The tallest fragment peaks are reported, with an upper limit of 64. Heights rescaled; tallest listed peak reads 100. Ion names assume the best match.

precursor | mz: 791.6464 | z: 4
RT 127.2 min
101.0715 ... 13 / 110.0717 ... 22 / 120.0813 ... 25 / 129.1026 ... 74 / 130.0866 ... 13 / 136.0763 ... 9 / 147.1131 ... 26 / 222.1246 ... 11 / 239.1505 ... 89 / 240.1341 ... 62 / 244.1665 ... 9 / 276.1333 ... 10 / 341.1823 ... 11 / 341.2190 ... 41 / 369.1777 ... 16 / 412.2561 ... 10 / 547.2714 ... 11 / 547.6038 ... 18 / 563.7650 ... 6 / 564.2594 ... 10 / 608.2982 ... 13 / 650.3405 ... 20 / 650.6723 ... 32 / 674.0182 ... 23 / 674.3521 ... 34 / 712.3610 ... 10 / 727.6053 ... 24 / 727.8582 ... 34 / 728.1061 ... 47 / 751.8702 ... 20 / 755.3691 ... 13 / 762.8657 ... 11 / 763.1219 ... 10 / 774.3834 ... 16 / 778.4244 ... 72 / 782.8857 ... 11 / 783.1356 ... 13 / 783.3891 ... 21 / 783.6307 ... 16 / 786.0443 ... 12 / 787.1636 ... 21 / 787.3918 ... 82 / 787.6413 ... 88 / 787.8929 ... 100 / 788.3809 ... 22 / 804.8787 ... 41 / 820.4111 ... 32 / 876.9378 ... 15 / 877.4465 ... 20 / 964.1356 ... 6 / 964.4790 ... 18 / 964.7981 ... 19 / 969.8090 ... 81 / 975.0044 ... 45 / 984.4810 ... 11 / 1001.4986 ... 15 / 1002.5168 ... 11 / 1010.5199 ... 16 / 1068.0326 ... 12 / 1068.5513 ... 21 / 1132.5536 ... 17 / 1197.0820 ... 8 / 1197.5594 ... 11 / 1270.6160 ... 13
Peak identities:
  147.1131 y1
  774.3834 y6
  1001.4986 y9
  751.8702 y13++
  820.4111 y14++
  547.2714 y14+++
  876.9378 y15++
  975.0044 y17++
  650.3405 y17+++
  1010.5199 y18++
  674.0182 y18+++
  1068.0326 y19++
  712.3610 y19+++
  1132.5536 y20++
  755.3691 y20+++
  969.8090 y26+++
  727.6053 y26++++
  129.1026 y1-H2O
  130.0866 y1-NH3
  984.4810 y9-NH3
  239.1505 b2-H2O
  240.1341 b2-NH3
  608.2982 b6-NH3
  563.7650 b10-H2O++
  564.2594 b10-NH3++
  1197.5594 b11-H2O
  101.0715 a1
  787.3918 precursor-NH3++++
  276.1333 internal FQ
  341.1823 internal KPD
  341.2190 internal IGGL
  369.1777 internal PDGV
  110.0717 immonium H
  120.0813 immonium F
  547.6038 y14+++ 13C
  650.6723 y17+++ 13C
  674.3521 y18+++ 13C
  727.8582 y26++++ 13C
  728.1061 y26++++ 13C2
  787.6413 precursor-NH3++++ 13C
  787.8929 precursor-NH3++++ 13C2
  877.4465 y15++ 13C
Sequences that fit:
1. QKPDGVFQEDAPVIHQEMIGGLRNNNEK | 90%
Mods: none; Theoretical neutral mass: 3162.5516 Da; Backbone bonds with an ion: 11 of 27; Protein's organism: Homo sapiens; Precursor neutral mass: 3162.556 Da

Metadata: This one is from Homo sapiens. Recorded for this sample: method: Q Exactive, LC-MS/MS. For digestion, trypsin was used. Fragmentation technique: HCD.